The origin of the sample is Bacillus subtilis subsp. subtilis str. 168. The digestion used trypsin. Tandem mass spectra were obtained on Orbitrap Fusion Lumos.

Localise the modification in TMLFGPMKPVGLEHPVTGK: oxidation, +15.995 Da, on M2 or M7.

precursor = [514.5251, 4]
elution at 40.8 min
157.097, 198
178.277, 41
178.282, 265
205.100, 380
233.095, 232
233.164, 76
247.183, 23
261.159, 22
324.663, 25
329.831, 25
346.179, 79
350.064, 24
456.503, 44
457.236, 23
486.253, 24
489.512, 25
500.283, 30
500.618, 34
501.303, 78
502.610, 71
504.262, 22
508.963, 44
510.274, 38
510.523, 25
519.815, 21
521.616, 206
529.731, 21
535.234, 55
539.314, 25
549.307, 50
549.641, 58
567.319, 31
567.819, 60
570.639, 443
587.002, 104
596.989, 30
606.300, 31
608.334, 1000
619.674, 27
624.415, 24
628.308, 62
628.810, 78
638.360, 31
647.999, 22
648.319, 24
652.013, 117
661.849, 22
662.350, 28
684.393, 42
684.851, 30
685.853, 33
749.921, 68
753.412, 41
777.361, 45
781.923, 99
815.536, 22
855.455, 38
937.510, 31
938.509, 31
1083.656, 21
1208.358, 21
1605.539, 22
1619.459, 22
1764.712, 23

The modification lies on M7, hence TMLFGPM(ox)KPVGLEHPVTGK. M7, not M2, is consistent with b2 at 233.095, y16+++ at 570.639 and y17+++ at 608.334.

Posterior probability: 0.99
Peaks accounted for:
157.097 → int VG
205.100 → a2
233.095 → b2
233.164 → int LF-CO
261.159 → int LF
346.179 → b3
456.503 → y17++++
501.303 → y5
502.610 → y14+++
521.616 → y15+++
567.319 → y11++
570.639 → y16+++
608.334 → y17+++
638.360 → y6
652.013 → y18+++
749.921 → y15-CH4SO++
753.412 → y14++
781.923 → y15++
855.455 → y16++
937.510 → y9
938.509 → y9 13C